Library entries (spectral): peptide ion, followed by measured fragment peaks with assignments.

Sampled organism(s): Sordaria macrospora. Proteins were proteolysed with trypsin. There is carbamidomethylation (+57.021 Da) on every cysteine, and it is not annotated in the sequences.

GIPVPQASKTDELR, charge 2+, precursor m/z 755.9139
115.08|1
129.10|2
143.12|9 (a2+)
169.13|31
171.11|3 (b2+)
175.12|4 (y1+)
196.55|1
197.13|19
198.13|2
226.12|13
244.16|5
268.16|26 (b3+)
288.20|13 (y2+)
297.15|5 (int. PQA)
315.20|6
329.18|1
339.24|4 (a4+)
367.23|4 (b4+)
384.19|1 (int. PQAS)
400.22|2 (y3-NH3+)
414.27|2
417.25|8 (y3+)
442.26|2
468.28|1
485.31|4
493.28|1 (int. PVPQA)
495.29|3
512.28|2 (int. PQASK)
513.30|4
524.78|2
555.28|2
555.78|4
572.34|2
572.80|40 (y10++)
573.30|100
622.84|3
633.32|5 (y5+)
670.86|5 (y12++)
671.36|23
728.36|2
761.42|2 (y6+)
848.44|9 (y7+)
857.40|5
919.49|17 (y8+)
971.48|1
1030.52|4 (y9-NH3+)
1047.54|2 (y9+)
1048.54|5
1054.53|2
1127.59|8
1128.58|3
1144.60|33 (y10+)
1145.60|93
1146.58|3
1244.66|5
1340.73|2 (y12+)
1341.72|11
Confidence: near certain

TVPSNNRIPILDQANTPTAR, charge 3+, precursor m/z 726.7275
157.10|2 (int. PS-CO)
173.13|63 (a2+)
175.12|6 (y1+)
183.15|5 (int. IP-CO)
185.09|3 (int. PS)
201.12|15 (b2+)
211.14|4 (int. IP)
213.09|2
244.09|4 (int. DQ)
244.16|3
324.23|2 (int. IPI)
333.67|2
357.18|2 (y7-NH3++)
427.23|2 (y4-NH3+)
439.26|4 (int. PILD)
444.26|25 (y4+)
447.26|2
492.21|2
545.31|12 (y5+)
561.31|3
569.27|7
569.82|2
625.34|2
641.33|3 (y6-H2O+)
642.32|4 (y6-NH3+)
654.36|5
659.35|35 (y6+)
665.34|1
682.36|26 (int. PSNNRI)
713.36|3 (y7-NH3+)
730.38|31 (y7+)
779.41|15
840.43|3 (y8-H2O+)
840.97|2
841.42|12 (y8-NH3+)
858.44|32 (y8+)
864.50|12
884.45|3
889.47|2
892.50|30
897.99|4
932.98|3
955.48|3
956.45|7 (y9-NH3+)
968.02|2
973.47|28 (y9+)
977.58|6
981.02|6 (y18-NH3++)
981.51|6
989.53|25 (y18++)
990.03|100
1005.59|15
1023.56|4
1068.53|2 (y10-H2O+)
1086.55|14 (y10+)
1092.60|2
1120.61|34
1135.59|2
1248.67|9
1249.69|2
1296.69|8 (y12+)
1319.69|11
1452.74|29
1880.99|17 (y17+)
Confidence: near certain

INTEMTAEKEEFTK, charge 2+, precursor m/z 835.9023
120.08|5 (F immonium)
129.10|17 (y1-H2O+)
130.09|10 (y1-NH3+)
147.11|19 (y1+)
183.11|13
198.09|6 (int. NT-H2O)
200.14|7 (a2+)
211.11|13 (b2-NH3+)
216.10|19 (int. NT)
228.13|51 (b2+)
230.15|4 (y2-H2O+)
231.10|14 (int. TE)
248.16|21 (y2+)
311.17|17 (b3-H2O+)
327.13|7 (int. NTE-H2O)
329.18|19 (b3+)
345.14|13 (int. NTE)
362.14|7 (int. TEM)
395.23|19 (y3+)
430.23|5 (a4+)
440.21|17 (b4-H2O+)
458.23|14 (b4+)
476.18|7 (int. NTEM)
524.27|17 (y4+)
571.25|4 (b5-H2O+)
607.29|16 (y10++)
635.30|11 (y5-H2O+)
653.31|23 (y5+)
688.31|4
713.33|19 (y12-H2O++)
722.34|37 (y12++)
770.35|9 (y13-H2O++)
770.84|9 (y13-NH3++)
779.36|43 (y13++)
781.41|38 (y6+)
784.84|11
826.89|26 (precursor-H2O++)
827.38|11 (precursor-NH3++)
892.44|7 (y7-H2O+)
910.46|32 (y7+)
936.42|9
963.48|5 (y8-H2O+)
966.41|5
981.49|69 (y8+)
1049.44|12
1064.52|10 (y9-H2O+)
1067.46|9
1082.54|100 (y9+)
1131.51|5
1147.52|8 (b10+)
1195.56|12 (y10-H2O+)
1196.52|6
1201.52|4
1202.54|5
1213.57|90 (y10+)
1276.56|12 (b11+)
1324.60|7 (y11-H2O+)
1342.59|16
1342.62|45 (y11+)
1425.64|9
1443.67|53 (y12+)
1521.68|8
1557.68|9
1568.65|4
Confidence: near certain

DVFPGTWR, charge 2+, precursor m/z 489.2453
72.08|5 (V immonium)
84.08|3
86.10|10
88.04|2 (a1+)
110.07|1
120.08|68 (F immonium)
127.09|1 (int. PG-CO)
129.10|6
136.08|3
142.09|1
143.12|3
147.11|6
155.08|2 (int. PG)
169.10|2
171.11|1
173.13|3
175.12|7 (y1+)
181.05|19
187.11|59 (a2+)
201.12|1
215.10|39 (b2+)
218.14|6
226.15|10
245.17|59
246.13|6
256.13|2 (int. PGT)
257.65|1
259.16|1
289.15|1
308.66|28 (y5++)
317.15|3
344.17|1 (y2-NH3+)
361.20|2 (y2+)
382.20|6 (y6++)
391.23|2
392.24|8
433.26|11
462.25|3 (y3+)
487.32|94
501.25|2 (y4-H2O+)
519.27|22 (y4+)
572.29|1
598.31|6 (y5-H2O+)
599.29|4
616.32|100 (y5+)
745.38|1 (y6-H2O+)
763.39|22 (y6+)
797.38|4
Confidence: near certain

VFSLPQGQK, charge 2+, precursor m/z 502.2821
70.07|3 (P immonium)
72.08|50 (V immonium)
84.08|1 (K-NH3 immonium)
86.10|8 (L/I immonium)
89.07|1
120.08|60 (F immonium)
126.46|1
129.10|2 (y1-H2O+)
130.09|1 (y1-NH3+)
147.11|3 (y1+)
155.12|2
173.13|3 (int. SL-CO)
197.14|1
200.10|4
201.12|1 (int. SL)
207.11|2 (int. FS-CO)
217.10|1 (int. FS-H2O)
219.15|77 (a2+)
226.12|6 (int. PQ)
235.11|3 (int. FS)
247.14|28 (b2+)
258.15|1 (y2-NH3+)
279.16|3 (y5++)
283.14|2 (int. PQG)
300.17|2
301.80|4
316.17|15 (b3-H2O+)
330.18|3
332.19|14 (y3+)
334.18|14 (b3+)
401.25|3
411.20|7 (int. PQGQ)
429.21|1
443.22|1 (y4-NH3+)
460.25|2 (y4+)
470.24|1
522.27|3
539.29|7
540.28|5 (y5-NH3+)
557.30|100 (y5+)
670.39|9 (y6+)
739.41|2 (y7-H2O+)
740.40|3 (y7-NH3+)
757.42|65 (y7+)
767.41|2
886.47|2 (y8-H2O+)
904.50|10 (y8+)
Confidence: near certain